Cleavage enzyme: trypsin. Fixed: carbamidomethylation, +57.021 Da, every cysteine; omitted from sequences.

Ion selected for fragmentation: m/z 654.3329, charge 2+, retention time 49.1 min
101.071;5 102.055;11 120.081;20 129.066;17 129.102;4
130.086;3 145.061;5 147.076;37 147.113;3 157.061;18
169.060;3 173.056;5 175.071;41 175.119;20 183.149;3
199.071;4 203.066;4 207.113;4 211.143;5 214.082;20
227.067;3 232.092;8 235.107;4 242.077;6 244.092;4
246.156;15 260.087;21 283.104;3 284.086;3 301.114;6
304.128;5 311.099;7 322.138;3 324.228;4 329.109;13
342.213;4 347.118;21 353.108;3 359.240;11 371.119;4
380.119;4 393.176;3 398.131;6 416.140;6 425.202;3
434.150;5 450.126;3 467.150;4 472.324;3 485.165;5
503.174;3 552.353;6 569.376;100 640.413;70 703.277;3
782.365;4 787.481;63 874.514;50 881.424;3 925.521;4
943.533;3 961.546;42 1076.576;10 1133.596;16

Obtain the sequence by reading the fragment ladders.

The precursor at m/z 654.3329 with charge 2+ has a neutral mass of 1306.651 Da.

The y ions, taken from the C-terminus, build up from water plus a proton (19.018):
y1 175.119: +156.101 = R
y2 246.156: +71.037 = A
y3 359.240: +113.084 = L/I
y4 472.324: +113.084 = L/I
y5 569.376: +97.052 = P
y6 640.413: +71.037 = A
y7 787.481: +147.068 = F
y8 874.514: +87.033 = S
y9 961.546: +87.032 = S
y10 1076.576: +115.030 = D
y11 1133.596: +57.020 = G
Step from the final y ion to the whole peptide (MH+): 174.06 = perhaps S + S

For the b series, read from the N-terminus and start from a proton (1.007):
b2 175.071: +174.064 = perhaps S + S
b3 232.092: +57.021 = G
b4 347.118: +115.026 = D
b5 434.150: +87.032 = S

So far the sequence reads [174.064 Da]GDSSFAPLLAR, with masses in place of the unread parts. Any L could be I.

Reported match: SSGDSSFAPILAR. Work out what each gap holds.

SS weighs 174.064, for the gap of 174.064.
Whole peptide: calculated 1306.652 Da, measured 1306.651.

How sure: near certain
Peak assignments:
ion	m/z
imm(F)	120.081
internal SG	145.061
a2	147.076
b2-H2O	157.061
internal GD	173.056
b2	175.071
y1	175.119
internal PI-CO	183.149
internal DS	203.066
internal SF-CO	207.113
internal PI	211.143
b3-H2O	214.082
b3	232.092
internal SF	235.107
internal SGD-H2O	242.077
y2	246.156
internal SGD	260.087
internal SSF-H2O	304.128
internal SSF	322.138
internal PIL	324.228
b4-H2O	329.109
y3-NH3	342.213
b4	347.118
y3	359.240
internal SSFA	393.176
b5-H2O	416.140
b5	434.150
y4	472.324
b6-H2O	503.174
y5-NH3	552.353
y5	569.376
y6	640.413
y7	787.481
y8	874.514
y9-H2O	943.533
y9	961.546
y10	1076.576
y11	1133.596